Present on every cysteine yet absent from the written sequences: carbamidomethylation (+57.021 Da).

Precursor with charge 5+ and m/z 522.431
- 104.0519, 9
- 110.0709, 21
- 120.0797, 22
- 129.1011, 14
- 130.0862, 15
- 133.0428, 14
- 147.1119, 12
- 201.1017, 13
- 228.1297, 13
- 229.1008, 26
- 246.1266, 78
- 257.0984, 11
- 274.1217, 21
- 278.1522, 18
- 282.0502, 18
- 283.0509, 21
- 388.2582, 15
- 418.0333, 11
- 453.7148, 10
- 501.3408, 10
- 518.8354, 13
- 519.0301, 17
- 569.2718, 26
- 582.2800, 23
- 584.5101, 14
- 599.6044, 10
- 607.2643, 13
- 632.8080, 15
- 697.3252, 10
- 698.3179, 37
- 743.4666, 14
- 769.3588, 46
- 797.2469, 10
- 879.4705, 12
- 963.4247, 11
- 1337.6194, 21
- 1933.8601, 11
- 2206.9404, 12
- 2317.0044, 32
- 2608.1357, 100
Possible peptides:
1. CLQDSAHCDKETSLGHAEGSFMK (confidence 99%)
Elemental formula: C106H166N32O39S3 | Monoisotopic mass: 2607.1152 Da | Bonds covered: 14 of 22 | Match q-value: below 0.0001 | Residues whose order the peaks leave open: C1-L2, D4-A6, C8-K10, S13-L14, G19-F21
Ion assignments:
104.0519,immonium M
110.0709,immonium H
120.0797,immonium F
129.1011,y1-H2O
130.0862,y1-NH3
133.0428,a1
147.1119,y1
246.1266,a2
274.1217,b2
278.1522,y2
453.7148,y8++
518.8354,prec-H2O^5
519.0301,prec-NH3^5
569.2718,y5
582.2800,y11++
599.6044,y16+++
632.8080,y12++
697.3252,y13++
698.3179,y6
769.3588,y7
963.4247,y9
1933.8601,y17
2206.9404,y20
2317.0044,y21-H2O
2608.1357,prec

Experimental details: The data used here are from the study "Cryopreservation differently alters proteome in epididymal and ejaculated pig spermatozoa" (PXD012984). The specimen is from Sus scrofa domesticus. Experimental condition: material: spermatozoa. Digestion: trypsin. Data were collected on TripleTOF 5600.